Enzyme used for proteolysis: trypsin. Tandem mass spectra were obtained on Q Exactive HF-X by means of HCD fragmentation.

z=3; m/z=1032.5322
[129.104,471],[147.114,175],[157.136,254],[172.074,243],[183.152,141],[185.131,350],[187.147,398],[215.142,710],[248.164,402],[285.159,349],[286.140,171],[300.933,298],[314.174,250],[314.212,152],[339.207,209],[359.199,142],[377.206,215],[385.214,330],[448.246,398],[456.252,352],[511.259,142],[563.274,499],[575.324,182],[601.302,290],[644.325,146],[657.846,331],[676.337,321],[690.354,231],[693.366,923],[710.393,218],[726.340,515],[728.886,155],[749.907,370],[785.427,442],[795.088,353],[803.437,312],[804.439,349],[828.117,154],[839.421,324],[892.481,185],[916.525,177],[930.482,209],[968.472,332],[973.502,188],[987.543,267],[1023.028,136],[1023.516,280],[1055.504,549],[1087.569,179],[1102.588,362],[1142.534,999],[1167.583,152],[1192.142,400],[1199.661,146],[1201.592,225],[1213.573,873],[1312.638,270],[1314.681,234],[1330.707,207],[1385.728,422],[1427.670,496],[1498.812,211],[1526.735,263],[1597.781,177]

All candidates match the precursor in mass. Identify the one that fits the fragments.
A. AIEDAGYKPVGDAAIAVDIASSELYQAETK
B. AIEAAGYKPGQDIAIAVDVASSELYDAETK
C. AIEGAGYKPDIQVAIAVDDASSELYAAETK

Select B (AIEAAGYKPGQDIAIAVDVASSELYDAETK). Matched b and y ions: 7 for A, 31 for B and 6 for C.

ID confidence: high
Interpreted peaks:
| m/z | ion |
|---|---|
| 1142.53 | y10 |
| 693.37 | b14++ |
| 1213.57 | y11 |
| 1055.50 | y9 |
| 726.34 | y6 |
| 563.27 | y5 |
| 1427.67 | y13 |
| 129.10 | y1-H2O |
| 785.43 | b16++ |
| 1385.73 | b14 |
| 248.16 | y2 |
| 448.25 | y4 |
| 749.91 | b15++ |
| 456.25 | b5 |
| 185.13 | b2 |
| 804.44 | b8 |
| 968.47 | y8 |
| 657.85 | b13++ |
| 385.21 | b4 |
| 839.42 | y7 |
| 676.34 | b7 |
| 601.30 | b12++ |
| 1312.64 | y12 |
| 1526.74 | y14 |
| 157.14 | a2 |
| 314.17 | b3 |
| 1314.68 | b13 |
| 1201.59 | b12 |
| 377.21 | y3 |
| 1498.81 | b15 |
| 892.48 | b18++ |
| 1597.78 | y15 |
| 147.11 | y1 |
| 511.26 | int PGQDI |
| 359.20 | y3-H2O |